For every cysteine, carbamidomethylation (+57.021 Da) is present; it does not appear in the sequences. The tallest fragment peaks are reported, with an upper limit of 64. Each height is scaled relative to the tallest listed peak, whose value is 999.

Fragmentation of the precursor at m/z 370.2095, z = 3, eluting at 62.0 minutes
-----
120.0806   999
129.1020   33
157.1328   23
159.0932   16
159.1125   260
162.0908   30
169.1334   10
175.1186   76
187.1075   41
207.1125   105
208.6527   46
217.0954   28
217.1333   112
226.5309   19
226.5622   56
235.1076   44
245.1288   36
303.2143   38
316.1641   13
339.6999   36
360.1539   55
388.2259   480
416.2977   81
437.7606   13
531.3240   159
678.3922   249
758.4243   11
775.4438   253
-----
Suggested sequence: FSVPFDLKR
Reliability: 0.99
Also possible: none
Modified residues: none
Calculated monoisotopic mass: 1107.6077 Da
Error: -0.9 ppm
From protein: Iron only hydrogenase large subunit (Ferpe_0857, H9UBS8)
Order not shown by the fragments: F1-S2
Identified fragments: immonium F (120.0806), int SV-CO (159.1125), y(1) (175.1186), int SV (187.1075), a(2) (207.1125), y(3)++ (208.6527), b(2)-H2O (217.0954), int PF-CO (217.1333), b(2) (235.1076), int PF (245.1288), y(2) (303.2143), b(3)-H2O (316.1641), y(5)++ (339.6999), int PFD (360.1539), y(6)++ (388.2259), y(3) (416.2977), y(7)++ (437.7606), y(4) (531.3240), y(5) (678.3922), y(6)-NH3 (758.4243), y(6) (775.4438)

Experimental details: The analysed material came from Fervidobacterium pennivorans DSM 9078. Sample conditions: strain: DSM 9078; genome: CP003260. Cleaved with trypsin. Note that the instrument was Orbitrap Exploris 480.